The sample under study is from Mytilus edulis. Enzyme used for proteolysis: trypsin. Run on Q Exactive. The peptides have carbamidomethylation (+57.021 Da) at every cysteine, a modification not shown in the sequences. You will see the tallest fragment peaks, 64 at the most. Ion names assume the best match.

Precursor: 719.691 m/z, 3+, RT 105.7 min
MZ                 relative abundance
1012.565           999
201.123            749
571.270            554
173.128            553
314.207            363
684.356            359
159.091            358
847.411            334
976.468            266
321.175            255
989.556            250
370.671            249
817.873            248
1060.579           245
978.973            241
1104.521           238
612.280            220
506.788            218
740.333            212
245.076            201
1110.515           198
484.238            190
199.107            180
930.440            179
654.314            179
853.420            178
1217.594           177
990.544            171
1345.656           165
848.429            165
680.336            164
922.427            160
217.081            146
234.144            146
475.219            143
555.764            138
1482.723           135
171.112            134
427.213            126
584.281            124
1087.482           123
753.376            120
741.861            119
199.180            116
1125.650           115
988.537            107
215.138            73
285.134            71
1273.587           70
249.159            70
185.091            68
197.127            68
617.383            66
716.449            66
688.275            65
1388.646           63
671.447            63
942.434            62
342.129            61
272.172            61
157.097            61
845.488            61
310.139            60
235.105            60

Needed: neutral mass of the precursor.
Subtract 1.00728 from the m/z and multiply the result by 3: 2156.051 Da.

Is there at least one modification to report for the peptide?
The answer is no.

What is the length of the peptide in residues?
Number of residues: 18.

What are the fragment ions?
{"y2": 234.144, "y3": 321.175, "y4": 484.238, "y5": 571.270, "y6": 684.356, "y7": 847.411, "y8": 976.468, "y9": 1104.521, "y10": 1217.594, "y11": 1345.656, "y12": 1482.723, "y12^2+": 741.861, "y15^2+": 930.440, "y16^2+": 978.973, "b2": 201.123, "y9-NH3": 1087.482, "b8-H2O": 922.427, "a2": 173.128, "internal SP-CO": 157.097, "internal PT-CO": 171.112, "internal SP": 185.091, "internal PT": 199.107, "internal FH": 285.134, "internal PTEF": 475.219, "internal PTEFHQ": 740.333}

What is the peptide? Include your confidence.
LSPTEFHQLQEYISYSSK - 99%

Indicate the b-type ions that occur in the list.
b2.

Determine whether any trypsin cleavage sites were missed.
Zero missed sites.

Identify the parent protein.
DgkA (MEDL_44679, A0A8S3TL32), residues 8 to 25.

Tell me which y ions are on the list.
y2, y3, y4, y5, y6, y7, y8, y9, y10, y11, y12, y15 and y16.